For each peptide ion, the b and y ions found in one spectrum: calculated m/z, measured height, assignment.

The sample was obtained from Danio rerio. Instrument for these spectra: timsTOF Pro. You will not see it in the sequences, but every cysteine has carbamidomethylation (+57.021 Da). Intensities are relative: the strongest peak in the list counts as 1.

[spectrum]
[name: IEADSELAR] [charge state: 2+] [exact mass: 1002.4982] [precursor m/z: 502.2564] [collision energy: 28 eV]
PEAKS
243.134 (rel. 1.000) = b2
246.156 (rel. 0.547) = y2
359.240 (rel. 0.973) = y3
429.198 (rel. 0.533) = b4
488.283 (rel. 0.360) = y4
516.230 (rel. 0.133) = b5
575.315 (rel. 0.467) = y5
690.342 (rel. 0.787) = y6
758.357 (rel. 0.320) = b7
761.379 (rel. 0.800) = y7
829.394 (rel. 0.333) = b8
890.421 (rel. 0.653) = y8

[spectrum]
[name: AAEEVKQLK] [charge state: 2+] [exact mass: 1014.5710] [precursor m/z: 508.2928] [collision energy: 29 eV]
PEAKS
260.197 (rel. 0.175) = y2
272.124 (rel. 0.276) = b3
388.255 (rel. 0.184) = y3
401.167 (rel. 0.864) = b4
500.235 (rel. 0.123) = b5
516.350 (rel. 0.781) = y4
615.419 (rel. 1.000) = y5
628.330 (rel. 0.105) = b6
744.461 (rel. 0.895) = y6
756.389 (rel. 0.197) = b7
869.473 (rel. 0.105) = b8
873.504 (rel. 0.645) = y7
944.541 (rel. 0.268) = y8

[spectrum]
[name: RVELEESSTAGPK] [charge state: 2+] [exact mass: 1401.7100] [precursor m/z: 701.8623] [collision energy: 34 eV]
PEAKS
244.166 (rel. 0.320) = y2
256.177 (rel. 0.235) = b2
301.187 (rel. 0.815) = y3
372.224 (rel. 0.750) = y4
385.219 (rel. 0.340) = b3
473.272 (rel. 0.400) = y5
498.303 (rel. 0.230) = b4
560.304 (rel. 0.555) = y6
627.346 (rel. 0.405) = b5
647.336 (rel. 0.435) = y7
756.389 (rel. 0.970) = b6
776.378 (rel. 0.180) = y8
843.421 (rel. 0.375) = b7
905.421 (rel. 0.235) = y9
930.453 (rel. 0.270) = b8
1018.505 (rel. 0.175) = y10
1031.500 (rel. 0.510) = b9
1102.537 (rel. 0.110) = b10
1147.548 (rel. 0.045) = y11
1159.559 (rel. 1.000) = b11
1246.616 (rel. 0.260) = y12
1256.612 (rel. 0.050) = b12

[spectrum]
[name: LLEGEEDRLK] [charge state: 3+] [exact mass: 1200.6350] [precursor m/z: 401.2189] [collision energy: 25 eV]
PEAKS
260.197 (rel. 0.232) = y2
266.166 (rel. 0.280) = y4++
395.209 (rel. 0.275) = y6++
416.298 (rel. 0.362) = y3
423.719 (rel. 0.512) = y7++
471.730 (rel. 0.106) = b8++
488.241 (rel. 0.295) = y8++
531.325 (rel. 0.227) = y4
544.783 (rel. 0.285) = y9++
660.367 (rel. 0.280) = y5
789.410 (rel. 0.150) = y6
846.432 (rel. 1.000) = y7
942.453 (rel. 0.116) = b8
975.474 (rel. 0.357) = y8

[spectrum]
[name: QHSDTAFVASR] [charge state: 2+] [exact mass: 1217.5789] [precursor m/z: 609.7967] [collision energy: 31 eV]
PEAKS
333.188 (rel. 0.705) = y3
353.157 (rel. 0.526) = b3
432.257 (rel. 0.115) = y4
468.184 (rel. 0.128) = b4
579.325 (rel. 0.141) = y5
650.362 (rel. 1.000) = y6
751.410 (rel. 0.564) = y7
787.337 (rel. 0.128) = b7
866.437 (rel. 0.474) = y8
886.405 (rel. 0.269) = b8
953.469 (rel. 0.551) = y9
957.442 (rel. 0.410) = b9
1044.474 (rel. 0.269) = b10

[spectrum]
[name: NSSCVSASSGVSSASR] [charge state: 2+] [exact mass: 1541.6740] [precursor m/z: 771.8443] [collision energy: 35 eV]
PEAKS
420.220 (rel. 0.506) = y4
449.145 (rel. 0.120) = b4
507.252 (rel. 0.108) = y5
548.213 (rel. 0.470) = b5
606.321 (rel. 0.169) = y6
635.245 (rel. 0.120) = b6
663.342 (rel. 0.301) = y7
706.282 (rel. 0.626) = b7
750.374 (rel. 0.783) = y8
837.406 (rel. 0.940) = y9
908.443 (rel. 1.000) = y10
995.475 (rel. 0.590) = y11
1036.436 (rel. 0.626) = b11
1094.544 (rel. 0.759) = y12
1254.574 (rel. 0.241) = y13
1341.606 (rel. 0.301) = y14

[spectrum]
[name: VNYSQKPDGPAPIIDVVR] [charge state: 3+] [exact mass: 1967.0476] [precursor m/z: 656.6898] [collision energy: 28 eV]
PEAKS
377.182 (rel. 0.371) = b3
406.255 (rel. 0.807) = y7++
441.774 (rel. 0.791) = y8++
464.214 (rel. 0.774) = b4
488.283 (rel. 0.758) = y4
490.300 (rel. 0.742) = y9++
495.238 (rel. 0.693) = b9++
579.283 (rel. 0.661) = b11++
592.273 (rel. 0.242) = b5
601.367 (rel. 0.613) = y5
624.851 (rel. 0.758) = y12++
688.898 (rel. 0.468) = y13++
714.451 (rel. 0.145) = y6
720.367 (rel. 0.484) = b6
752.928 (rel. 0.484) = y14++
796.444 (rel. 0.452) = y15++
798.407 (rel. 0.839) = b15++
811.504 (rel. 0.613) = y7
877.975 (rel. 0.855) = y16++
882.541 (rel. 1.000) = y8
932.447 (rel. 0.339) = b8
934.997 (rel. 0.645) = y17++
979.594 (rel. 0.419) = y9
989.469 (rel. 0.371) = b9
1036.615 (rel. 0.500) = y10
1157.559 (rel. 0.500) = b11
1248.695 (rel. 0.177) = y12

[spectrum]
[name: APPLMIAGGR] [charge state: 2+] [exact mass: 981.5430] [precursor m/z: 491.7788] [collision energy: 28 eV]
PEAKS
266.150 (rel. 0.378) = b3
289.162 (rel. 0.428) = y3
360.199 (rel. 0.908) = y4
379.234 (rel. 0.344) = b4
473.283 (rel. 0.891) = y5
510.274 (rel. 0.151) = b5
604.324 (rel. 0.874) = y6
623.359 (rel. 0.286) = b6
694.396 (rel. 0.286) = b7
717.408 (rel. 0.723) = y7
751.417 (rel. 0.109) = b8
814.460 (rel. 1.000) = y8
911.513 (rel. 0.168) = y9

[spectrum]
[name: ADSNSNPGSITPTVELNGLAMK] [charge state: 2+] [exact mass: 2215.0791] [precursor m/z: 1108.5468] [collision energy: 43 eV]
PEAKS
278.153 (rel. 0.107) = y2
349.190 (rel. 0.345) = y3
388.146 (rel. 0.560) = b4
462.274 (rel. 0.524) = y4
475.178 (rel. 0.548) = b5
519.296 (rel. 0.238) = y5
589.221 (rel. 0.286) = b6
633.339 (rel. 0.155) = y6
686.274 (rel. 0.119) = b7
743.295 (rel. 0.131) = b8
746.423 (rel. 1.000) = y7
830.328 (rel. 0.560) = b9
875.466 (rel. 0.238) = y8
943.412 (rel. 0.798) = b10
1044.459 (rel. 0.500) = b11

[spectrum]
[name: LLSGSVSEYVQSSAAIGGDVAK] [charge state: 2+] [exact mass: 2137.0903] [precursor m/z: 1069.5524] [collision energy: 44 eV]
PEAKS
314.207 (rel. 0.488) = b3
317.218 (rel. 0.114) = y3
371.229 (rel. 0.073) = b4
432.245 (rel. 0.415) = y4
458.261 (rel. 0.471) = b5
489.267 (rel. 0.163) = y5
546.288 (rel. 1.000) = y6
557.329 (rel. 0.081) = b6
644.361 (rel. 0.163) = b7
659.372 (rel. 0.219) = y7
730.409 (rel. 0.293) = y8
773.404 (rel. 0.268) = b8
801.446 (rel. 0.260) = y9
888.479 (rel. 0.471) = y10
936.467 (rel. 0.236) = b9
975.511 (rel. 0.163) = y11
1035.536 (rel. 0.260) = b10
1103.569 (rel. 0.228) = y12
1163.594 (rel. 0.260) = b11
1202.638 (rel. 0.333) = y13
1250.626 (rel. 0.081) = b12
1365.701 (rel. 0.163) = y14
1581.776 (rel. 0.098) = y16